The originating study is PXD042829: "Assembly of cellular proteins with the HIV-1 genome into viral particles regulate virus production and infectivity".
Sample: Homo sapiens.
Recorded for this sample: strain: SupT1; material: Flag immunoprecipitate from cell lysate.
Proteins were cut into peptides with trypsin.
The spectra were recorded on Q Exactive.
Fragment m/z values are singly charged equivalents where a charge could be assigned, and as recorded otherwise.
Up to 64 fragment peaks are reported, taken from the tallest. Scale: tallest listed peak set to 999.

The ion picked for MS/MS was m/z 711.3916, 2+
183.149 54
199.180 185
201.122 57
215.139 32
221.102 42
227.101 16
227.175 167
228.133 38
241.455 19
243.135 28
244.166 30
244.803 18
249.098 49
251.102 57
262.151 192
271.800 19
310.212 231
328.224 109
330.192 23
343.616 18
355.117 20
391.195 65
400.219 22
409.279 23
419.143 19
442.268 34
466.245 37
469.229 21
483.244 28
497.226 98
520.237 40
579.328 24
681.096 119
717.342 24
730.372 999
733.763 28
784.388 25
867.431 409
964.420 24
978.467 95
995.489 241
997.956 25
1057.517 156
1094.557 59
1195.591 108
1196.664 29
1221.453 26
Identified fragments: y2 +SR 262.151, y3 +E 391.195, y4 +E 520.237, y6 +PL 730.372, y7 +H 867.431, y8 +Q 995.489, y9 +V 1094.557, b2 +LL 227.175, b3 +T 328.224, y8-NH3 978.467, b3-H2O 310.212, b4-H2O 409.279, a2 199.180, int. TV 201.122, int. LT 215.139, int. VQ 228.133, int. LE 243.135, int. LTVQ 442.268, int. PLEE 469.229
Potential peptides: {"LLTVQHPLEESR": "99%"}
Modifications: none
Molecular formula: C62H104N18O20
Calculated mass: 1420.7674 Da
Precursor mass error: +0.9 ppm
Bond coverage: 8 of 11
Protein match: SCY1-like protein 2 (SCYL2, Q6P3W7)
Taxon: Homo sapiens
Observed mass: 1420.769 Da
Order not fixed by the main ion series: P7-L8, S11-R12